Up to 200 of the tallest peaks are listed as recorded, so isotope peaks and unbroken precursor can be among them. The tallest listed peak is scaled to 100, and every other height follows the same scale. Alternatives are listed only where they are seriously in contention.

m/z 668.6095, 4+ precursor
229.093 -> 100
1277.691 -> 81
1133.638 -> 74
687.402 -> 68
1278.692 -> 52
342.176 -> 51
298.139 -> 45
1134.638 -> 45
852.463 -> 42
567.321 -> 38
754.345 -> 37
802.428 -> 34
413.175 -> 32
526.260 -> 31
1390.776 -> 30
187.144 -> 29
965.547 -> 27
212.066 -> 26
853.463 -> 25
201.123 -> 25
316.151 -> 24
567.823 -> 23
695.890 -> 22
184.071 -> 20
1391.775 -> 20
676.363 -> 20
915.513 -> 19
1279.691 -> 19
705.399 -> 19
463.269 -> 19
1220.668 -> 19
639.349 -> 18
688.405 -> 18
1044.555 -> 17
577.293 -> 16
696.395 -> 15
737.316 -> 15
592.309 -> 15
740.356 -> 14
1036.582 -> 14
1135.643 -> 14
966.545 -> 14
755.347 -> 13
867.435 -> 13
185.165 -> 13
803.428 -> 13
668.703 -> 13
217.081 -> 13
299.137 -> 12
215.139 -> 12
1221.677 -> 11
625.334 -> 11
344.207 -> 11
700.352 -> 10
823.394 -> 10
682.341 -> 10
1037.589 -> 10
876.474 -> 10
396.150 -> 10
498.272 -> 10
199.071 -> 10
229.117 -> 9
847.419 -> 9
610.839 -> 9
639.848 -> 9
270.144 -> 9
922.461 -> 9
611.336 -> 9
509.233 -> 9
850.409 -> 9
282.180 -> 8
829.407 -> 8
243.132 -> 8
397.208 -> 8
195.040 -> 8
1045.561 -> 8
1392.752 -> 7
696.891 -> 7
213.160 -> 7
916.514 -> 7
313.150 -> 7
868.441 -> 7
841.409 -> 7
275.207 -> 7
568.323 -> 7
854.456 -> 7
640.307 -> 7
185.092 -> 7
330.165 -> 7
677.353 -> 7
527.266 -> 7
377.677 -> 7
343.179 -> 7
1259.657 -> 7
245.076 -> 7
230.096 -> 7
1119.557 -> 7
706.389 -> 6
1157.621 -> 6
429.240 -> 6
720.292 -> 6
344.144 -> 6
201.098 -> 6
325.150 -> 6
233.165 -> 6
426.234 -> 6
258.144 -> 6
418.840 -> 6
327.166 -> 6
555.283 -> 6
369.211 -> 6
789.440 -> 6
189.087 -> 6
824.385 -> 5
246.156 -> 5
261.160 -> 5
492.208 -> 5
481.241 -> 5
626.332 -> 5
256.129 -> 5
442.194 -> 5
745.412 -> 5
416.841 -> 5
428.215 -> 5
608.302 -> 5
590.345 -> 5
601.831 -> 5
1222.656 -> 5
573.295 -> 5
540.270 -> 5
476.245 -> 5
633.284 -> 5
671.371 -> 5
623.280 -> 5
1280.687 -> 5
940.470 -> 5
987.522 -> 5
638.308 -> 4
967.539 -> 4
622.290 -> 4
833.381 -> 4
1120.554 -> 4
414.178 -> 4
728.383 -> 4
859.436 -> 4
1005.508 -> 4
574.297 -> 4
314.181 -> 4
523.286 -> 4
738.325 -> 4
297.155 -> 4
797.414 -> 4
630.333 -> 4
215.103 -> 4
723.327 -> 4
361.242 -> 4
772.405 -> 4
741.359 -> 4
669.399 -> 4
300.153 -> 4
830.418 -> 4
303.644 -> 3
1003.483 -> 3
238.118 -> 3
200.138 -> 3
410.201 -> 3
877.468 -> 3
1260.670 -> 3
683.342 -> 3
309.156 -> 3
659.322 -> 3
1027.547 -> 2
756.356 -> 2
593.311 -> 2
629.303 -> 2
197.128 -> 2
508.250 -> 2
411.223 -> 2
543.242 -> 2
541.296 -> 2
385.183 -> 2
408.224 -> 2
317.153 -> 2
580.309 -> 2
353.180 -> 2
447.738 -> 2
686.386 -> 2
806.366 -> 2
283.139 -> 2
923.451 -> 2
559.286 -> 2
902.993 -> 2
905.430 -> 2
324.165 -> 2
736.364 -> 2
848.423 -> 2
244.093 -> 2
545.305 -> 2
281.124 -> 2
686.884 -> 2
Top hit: NNIPSNNLVDTVIGSPALFLEGMKK - confident
PTMs: none; Molecular formula: C118H195N31O37S; Error: +1.4 ppm; Matched intensity: 64%; Bonds covered: 17 of 24; Species: Streptococcus mutans; Observed mass: 2670.409 Da; Residues whose order the peaks leave open: P4-S5, V9-V12, G22-M23
Interpreted peaks:
| m/z | ion |
|---|---|
| 229.093 | b2 |
| 1277.691 | y12 |
| 1133.638 | y10 |
| 1278.692 | y12 M+1 |
| 342.176 | b3 |
| 298.139 | VDT-H2O internal |
| 1134.638 | y10 M+1 |
| 852.463 | y7 |
| 567.321 | y10++ |
| 754.345 | b7 |
| 413.175 | PSNN internal |
| 526.260 | b5 |
| 1390.776 | y13 |
| 965.547 | y8 |
| 212.066 | b2-NH3 |
| 853.463 | y7 M+1 |
| 201.123 | TV internal |
| 316.151 | VDT internal |
| 567.823 | y10++ M+1 |
| 695.890 | y13++ |
| 1391.775 | y13 M+1 |
| 1279.691 | y12 M+2 |
| 705.399 | y6 |
| 463.269 | y4 |
| 1220.668 | y11 |
| 639.349 | y12++ |
| 696.395 | y13++ M+1 |
| 737.316 | b7-NH3 |
| 592.309 | y5 |
| 1036.582 | y9 |
| 1135.643 | y10 M+2 |
| 966.545 | y8 M+1 |
| 755.347 | b7 M+1 |
| 867.435 | b8 |
| 185.165 | LV-CO internal |
| 217.081 | DT internal |
| 299.137 | PSN internal |
| 1221.677 | y11 M+1 |
| 625.334 | PSNNLV internal |
| 1037.589 | y9 M+1 |
| 199.071 | DT-H2O internal |
| 610.839 | y11++ |
| 639.848 | y12++ M+1 |
| 611.336 | y11++ M+1 |
| 509.233 | b5-NH3 |
| 850.409 | b8-NH3 |
| 282.180 | PAL internal |
| 243.132 | LE internal |
| 696.891 | y13++ M+2 |
| 213.160 | LV internal |
| 313.150 | GSPA internal |
| 868.441 | b8 M+1 |
| 275.207 | y2 |
| 568.323 | y10++ M+2 |
| 640.307 | b6 |
| 185.092 | PS internal |
| 527.266 | b5 M+1 |
| 343.179 | b3 M+1 |
| 230.096 | b2 M+1 |
| 201.098 | a2 |
| 325.150 | b3-NH3 |
| 233.165 | LF-CO internal |
| 258.144 | IGS internal |
| 369.211 | SPAL internal |
| 189.087 | DT-CO internal |
| 261.160 | LF internal |
| 626.332 | PSNNLV internal M+1 |
| 256.129 | SPA internal |
| 601.831 | y11-H2O++ |
| 671.371 | PALFLE internal |
| 623.280 | b6-NH3 |
| 1280.687 | y12 M+3 |
| 622.290 | b6-H2O |
| 414.178 | PSNN internal M+1 |
| 314.181 | a3 |
| 738.325 | b7-NH3 M+1 |
| 215.103 | VD internal |
| 300.153 | LEG internal |
| 238.118 | SPA-H2O internal |
| 756.356 | b7 M+2 |
| 593.311 | y5 M+1 |
| 508.250 | b5-H2O |
| 317.153 | VDT internal M+1 |
| 902.993 | y17++ |
| 324.165 | b3-H2O |
| 281.124 | PSN-H2O internal |
Apparently also in the isolation window: TIDEVAAFLEIDPTQTIK (3+, m/z 668.69): b2 215.139, b3 330.165, y3 361.242, y5 590.345, y6 687.402, b7 700.352, y7 802.428, b8 847.419, y8 915.513, y9 1044.555

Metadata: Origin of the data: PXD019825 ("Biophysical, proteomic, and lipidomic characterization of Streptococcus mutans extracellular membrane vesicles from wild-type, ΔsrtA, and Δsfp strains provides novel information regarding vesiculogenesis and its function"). Organism of origin: Streptococcus mutans serotype C. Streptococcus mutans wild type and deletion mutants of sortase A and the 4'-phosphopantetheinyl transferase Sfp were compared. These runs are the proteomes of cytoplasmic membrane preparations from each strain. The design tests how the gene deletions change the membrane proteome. The sample: material: cytoplasmic membrane; medium: Terleckyj defined medium; genotype: srtA deletion. Peptides were generated by digestion with trypsin. These spectra were measured on Q Exactive HF.